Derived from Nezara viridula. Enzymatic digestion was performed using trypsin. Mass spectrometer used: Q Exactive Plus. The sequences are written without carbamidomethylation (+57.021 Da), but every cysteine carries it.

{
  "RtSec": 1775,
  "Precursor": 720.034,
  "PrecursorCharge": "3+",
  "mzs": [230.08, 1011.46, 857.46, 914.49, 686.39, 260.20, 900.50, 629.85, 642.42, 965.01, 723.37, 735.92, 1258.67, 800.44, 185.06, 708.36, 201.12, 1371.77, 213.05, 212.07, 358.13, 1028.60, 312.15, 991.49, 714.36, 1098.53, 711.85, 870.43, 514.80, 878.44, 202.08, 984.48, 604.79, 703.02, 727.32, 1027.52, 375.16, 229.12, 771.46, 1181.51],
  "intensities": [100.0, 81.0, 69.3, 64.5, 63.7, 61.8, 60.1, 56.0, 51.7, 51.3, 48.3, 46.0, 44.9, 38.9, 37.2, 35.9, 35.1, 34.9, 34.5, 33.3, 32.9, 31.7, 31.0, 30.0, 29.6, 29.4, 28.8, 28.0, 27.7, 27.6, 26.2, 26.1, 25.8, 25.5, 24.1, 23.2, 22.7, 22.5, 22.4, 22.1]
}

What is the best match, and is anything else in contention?
DNTNNEVITEKEEPTALIK, 99%

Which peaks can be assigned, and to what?
260.20 is y2 | 642.42 is y6 | 771.46 is y7 | 900.50 is y8 | 1028.60 is y9 | 514.80 is y9^2+ | 1258.67 is y11 | 629.85 is y11^2+ | 1371.77 is y12 | 686.39 is y12^2+ | 735.92 is y13^2+ | 800.44 is y14^2+ | 857.46 is y15^2+ | 914.49 is y16^2+ | 965.01 is y17^2+ | 230.08 is b2 | 212.07 is b2-18 | 213.05 is b2-17 | 202.08 is a2 | 714.36 is precursor-17^3+ | 201.12 is EV-28 internal | 229.12 is EV internal | 358.13 is NNE internal

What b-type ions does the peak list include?
b2.

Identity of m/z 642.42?
The ion observed at m/z 642.42 is y6. It represents the last 6 residues (PTALIK), charge 1+.

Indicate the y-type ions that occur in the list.
y2, y6, y7, y8, y9, y11, y12, y13, y14, y15, y16 and y17.